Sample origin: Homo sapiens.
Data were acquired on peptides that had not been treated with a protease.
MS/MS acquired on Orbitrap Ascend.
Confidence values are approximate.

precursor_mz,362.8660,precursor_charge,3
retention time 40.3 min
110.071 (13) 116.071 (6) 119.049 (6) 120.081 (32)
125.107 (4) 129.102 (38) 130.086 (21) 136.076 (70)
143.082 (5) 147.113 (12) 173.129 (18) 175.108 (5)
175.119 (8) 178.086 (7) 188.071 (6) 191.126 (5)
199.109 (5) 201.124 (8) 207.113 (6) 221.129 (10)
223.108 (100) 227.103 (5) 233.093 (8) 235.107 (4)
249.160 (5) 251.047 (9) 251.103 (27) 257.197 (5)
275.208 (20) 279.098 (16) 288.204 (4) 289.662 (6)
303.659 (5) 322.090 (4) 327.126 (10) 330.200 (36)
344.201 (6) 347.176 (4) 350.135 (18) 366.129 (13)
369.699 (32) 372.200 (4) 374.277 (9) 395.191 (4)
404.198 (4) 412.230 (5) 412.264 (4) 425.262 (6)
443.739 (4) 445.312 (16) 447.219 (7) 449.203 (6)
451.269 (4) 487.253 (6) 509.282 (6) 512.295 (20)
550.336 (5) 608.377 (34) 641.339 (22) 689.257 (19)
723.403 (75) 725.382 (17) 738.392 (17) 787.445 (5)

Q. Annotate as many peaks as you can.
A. 147.113 y1, 275.208 y2, 374.277 y3, 445.312 y4, 608.377 y5, 723.403 y6, 443.739 y7²⁺, 487.253 y8²⁺, 201.124 b2, 129.102 y1-H2O, 130.086 y1-NH3, 257.197 y2-H2O, 173.129 a2, 350.135 internal DYA, 366.129 internal SYD, 449.203 internal DYAV, 136.076 Y immonium

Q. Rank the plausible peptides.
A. LSYDYAVKK
Confidence: 99%

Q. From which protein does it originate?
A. Prenylcysteine oxidase 1 (PCYOX1, Q9UHG3), residues 423 to 431.

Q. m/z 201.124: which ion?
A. You are looking at b2 at m/z 201.124, which corresponds to the first 2 residues (LS), charge 1+.